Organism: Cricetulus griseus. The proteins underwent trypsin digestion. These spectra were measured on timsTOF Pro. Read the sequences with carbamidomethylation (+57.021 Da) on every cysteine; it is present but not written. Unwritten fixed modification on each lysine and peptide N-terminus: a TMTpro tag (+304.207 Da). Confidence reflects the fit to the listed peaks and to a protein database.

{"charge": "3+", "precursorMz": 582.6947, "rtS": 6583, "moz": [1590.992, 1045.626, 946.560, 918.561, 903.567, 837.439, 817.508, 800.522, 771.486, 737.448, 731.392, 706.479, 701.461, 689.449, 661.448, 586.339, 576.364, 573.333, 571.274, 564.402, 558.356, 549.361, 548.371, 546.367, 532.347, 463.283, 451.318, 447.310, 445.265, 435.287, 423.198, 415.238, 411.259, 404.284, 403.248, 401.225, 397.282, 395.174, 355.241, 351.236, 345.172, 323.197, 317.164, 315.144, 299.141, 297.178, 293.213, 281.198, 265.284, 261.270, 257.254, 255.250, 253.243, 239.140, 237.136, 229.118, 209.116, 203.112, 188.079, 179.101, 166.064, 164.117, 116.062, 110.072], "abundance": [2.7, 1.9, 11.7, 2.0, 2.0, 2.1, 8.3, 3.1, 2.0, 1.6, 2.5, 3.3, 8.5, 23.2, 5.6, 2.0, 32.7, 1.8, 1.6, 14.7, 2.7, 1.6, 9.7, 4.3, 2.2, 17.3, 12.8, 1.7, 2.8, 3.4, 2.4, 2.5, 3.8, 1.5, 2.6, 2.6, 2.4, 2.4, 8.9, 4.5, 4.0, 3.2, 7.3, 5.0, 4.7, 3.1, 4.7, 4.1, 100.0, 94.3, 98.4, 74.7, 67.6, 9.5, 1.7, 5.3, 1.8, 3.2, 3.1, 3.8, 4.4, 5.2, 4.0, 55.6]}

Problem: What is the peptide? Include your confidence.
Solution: GTILQEVHLK, 0.99

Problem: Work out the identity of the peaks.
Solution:
* 110.072 = H immonium
* 351.236 = y3²⁺
* 435.287 = a2
* 451.318 = y1
* 463.283 = b2
* 548.371 = a3
* 558.356 = b3-H2O
* 564.402 = y2
* 576.364 = b3
* 689.449 = b4
* 701.461 = y3
* 800.522 = y4
* 817.508 = b5
* 918.561 = a6
* 946.560 = b6
* 1045.626 = b7

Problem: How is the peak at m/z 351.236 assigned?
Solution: What appears at m/z 351.236 is y3²⁺, namely the last 3 residues (HLK), charge 2+.

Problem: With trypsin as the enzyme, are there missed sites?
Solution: No site was missed.